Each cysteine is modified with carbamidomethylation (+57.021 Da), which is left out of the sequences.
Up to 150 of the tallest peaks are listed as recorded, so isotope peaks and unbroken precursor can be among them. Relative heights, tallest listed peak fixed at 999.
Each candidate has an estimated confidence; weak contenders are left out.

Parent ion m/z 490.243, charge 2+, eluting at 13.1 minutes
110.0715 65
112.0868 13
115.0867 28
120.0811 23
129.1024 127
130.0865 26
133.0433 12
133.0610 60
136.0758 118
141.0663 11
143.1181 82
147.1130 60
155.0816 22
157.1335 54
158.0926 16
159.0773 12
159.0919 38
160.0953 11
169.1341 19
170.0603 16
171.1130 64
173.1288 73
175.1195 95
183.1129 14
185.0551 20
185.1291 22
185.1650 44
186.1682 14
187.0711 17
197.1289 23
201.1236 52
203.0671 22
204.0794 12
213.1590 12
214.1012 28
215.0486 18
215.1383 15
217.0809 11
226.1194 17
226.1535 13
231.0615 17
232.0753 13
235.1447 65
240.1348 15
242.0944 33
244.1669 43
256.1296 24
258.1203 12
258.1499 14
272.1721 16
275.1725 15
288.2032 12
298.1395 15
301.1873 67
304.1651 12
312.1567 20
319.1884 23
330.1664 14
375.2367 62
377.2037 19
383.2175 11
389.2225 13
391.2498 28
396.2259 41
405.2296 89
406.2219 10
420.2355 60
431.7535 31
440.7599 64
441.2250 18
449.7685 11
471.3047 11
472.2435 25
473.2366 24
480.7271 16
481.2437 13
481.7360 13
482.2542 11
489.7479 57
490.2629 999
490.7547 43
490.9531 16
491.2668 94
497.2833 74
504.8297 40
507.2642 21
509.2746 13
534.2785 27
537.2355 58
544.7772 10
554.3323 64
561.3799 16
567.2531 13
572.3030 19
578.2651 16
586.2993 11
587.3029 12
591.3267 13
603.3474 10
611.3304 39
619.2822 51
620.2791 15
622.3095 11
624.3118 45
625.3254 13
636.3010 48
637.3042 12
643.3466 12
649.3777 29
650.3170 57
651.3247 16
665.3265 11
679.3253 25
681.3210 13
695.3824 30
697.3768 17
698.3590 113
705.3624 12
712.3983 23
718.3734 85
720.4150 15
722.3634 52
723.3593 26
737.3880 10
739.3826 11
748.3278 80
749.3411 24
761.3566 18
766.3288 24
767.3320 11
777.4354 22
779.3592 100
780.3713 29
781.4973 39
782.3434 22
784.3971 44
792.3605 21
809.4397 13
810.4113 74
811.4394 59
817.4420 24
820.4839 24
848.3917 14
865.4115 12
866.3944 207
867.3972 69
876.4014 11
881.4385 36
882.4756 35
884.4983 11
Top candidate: LSEICTEK (prob. 0.99)
Elemental formula: C40H70N10O16S; Theoretical neutral mass: 978.4692 Da; Share of listed intensity explained: 16%; Bonds covered: 6 of 7; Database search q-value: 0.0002; Stretches of unproven order: T6-E7
Labelled peaks: 147.11 (y1), 377.20 (y3), 537.24 (y4), 650.32 (y5), 779.36 (y6), 866.39 (y7), 201.12 (b2), 330.17 (b3), 129.10 (y1-H2O), 130.09 (y1-NH3), 761.36 (y6-H2O), 183.11 (b2-H2O), 312.16 (b3-H2O), 173.13 (a2), 133.04 (C(cam) immonium), 651.32 (y5 iso1), 867.40 (y7 iso1)

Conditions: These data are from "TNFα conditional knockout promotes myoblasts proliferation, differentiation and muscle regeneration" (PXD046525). Taxonomy: Mus musculus. Sample conditions: material: primary myoblasts; genotype: floxed control (Tnf flox); time: 2 days differentiation; extract: nuclear protein fraction. Proteins were cut into peptides with trypsin. The instrument was Orbitrap Exploris 480, and the fragmentation method was HCD.